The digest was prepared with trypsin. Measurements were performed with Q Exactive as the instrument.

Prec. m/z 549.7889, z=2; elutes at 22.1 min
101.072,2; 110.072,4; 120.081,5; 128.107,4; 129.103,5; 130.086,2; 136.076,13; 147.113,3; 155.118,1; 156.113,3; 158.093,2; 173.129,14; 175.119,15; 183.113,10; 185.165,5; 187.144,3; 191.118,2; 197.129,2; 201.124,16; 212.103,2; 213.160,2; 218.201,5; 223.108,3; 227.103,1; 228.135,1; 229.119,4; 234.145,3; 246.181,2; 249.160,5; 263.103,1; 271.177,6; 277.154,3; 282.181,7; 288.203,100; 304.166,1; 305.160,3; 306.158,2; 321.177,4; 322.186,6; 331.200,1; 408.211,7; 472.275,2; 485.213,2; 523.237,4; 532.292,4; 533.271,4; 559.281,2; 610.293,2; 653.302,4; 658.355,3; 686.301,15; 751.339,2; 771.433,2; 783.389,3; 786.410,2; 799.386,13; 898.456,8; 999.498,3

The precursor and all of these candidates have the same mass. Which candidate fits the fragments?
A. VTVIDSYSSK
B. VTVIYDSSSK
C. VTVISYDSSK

Answer: B

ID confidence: high
Peak labels: b2 = 201.124, y6 = 686.301, a2 = 173.129, y7 = 799.386, immonium Y = 136.076, b2-H2O = 183.113, y8 = 898.456, b3-H2O = 282.181, y4 = 408.211, y1-H2O = 129.103, y5 = 523.237, y3 = 321.177, y1 = 147.113, y9 = 999.498, y2 = 234.145, y1-NH3 = 130.086